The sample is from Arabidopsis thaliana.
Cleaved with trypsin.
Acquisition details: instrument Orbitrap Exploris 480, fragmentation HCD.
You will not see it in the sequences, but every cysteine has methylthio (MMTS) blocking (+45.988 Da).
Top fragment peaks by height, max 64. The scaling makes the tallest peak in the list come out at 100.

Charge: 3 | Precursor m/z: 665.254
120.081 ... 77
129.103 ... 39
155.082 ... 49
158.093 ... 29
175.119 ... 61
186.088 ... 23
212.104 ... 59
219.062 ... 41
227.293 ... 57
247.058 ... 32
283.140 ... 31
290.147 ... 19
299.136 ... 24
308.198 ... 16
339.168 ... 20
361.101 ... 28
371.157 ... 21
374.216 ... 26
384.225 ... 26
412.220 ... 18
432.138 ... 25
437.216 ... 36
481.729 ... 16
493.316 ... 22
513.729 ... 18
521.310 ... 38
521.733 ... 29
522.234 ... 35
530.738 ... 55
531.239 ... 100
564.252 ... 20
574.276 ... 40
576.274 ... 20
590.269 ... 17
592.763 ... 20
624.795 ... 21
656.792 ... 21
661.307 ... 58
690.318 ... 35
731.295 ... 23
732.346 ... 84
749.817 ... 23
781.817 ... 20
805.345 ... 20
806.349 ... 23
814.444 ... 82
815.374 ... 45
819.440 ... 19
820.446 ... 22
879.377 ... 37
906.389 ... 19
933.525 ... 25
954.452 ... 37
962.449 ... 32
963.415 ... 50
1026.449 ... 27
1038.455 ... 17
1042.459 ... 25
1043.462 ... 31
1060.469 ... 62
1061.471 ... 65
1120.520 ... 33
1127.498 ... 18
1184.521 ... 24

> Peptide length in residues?
Length: 18 residues.

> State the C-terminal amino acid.
Arginine (R).

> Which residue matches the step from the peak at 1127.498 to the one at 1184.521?
Gap: 57.023 | Match: glycine (G) | Residue mass: 57.021

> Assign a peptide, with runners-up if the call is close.
CPNATCGAGTFM[Oxidation]ASHFDR (confidence 0.99)

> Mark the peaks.
120.081	imm(F)
158.093	y1-NH3
175.119	y1
186.088	internal GAG
219.062	a2
247.058	b2
283.140	internal PNA
290.147	y2
361.101	b3
432.138	b4
437.216	y3
481.729	y8-CH4SO++
513.729	y8++
564.252	y9++
574.276	y4
592.763	y10++
624.795	y12-CH4SO++
656.792	y12++
661.307	y5
731.295	y13++
732.346	y6
749.817	y14-CH4SO++
781.817	y14++
879.377	y7
962.449	y8-CH4SO
1026.449	y8
1120.520	y10-CH4SO
1127.498	y9
1184.521	y10

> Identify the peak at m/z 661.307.
The m/z 661.307 peak is y5, meaning the last 5 residues (SHFDR), charge 1+.

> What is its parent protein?
Ubiquitin-ribosomal protein eS31y fusion protein (RPS27AB, P59232), residues 121 to 138 (not unique: other genes encoding it, 1).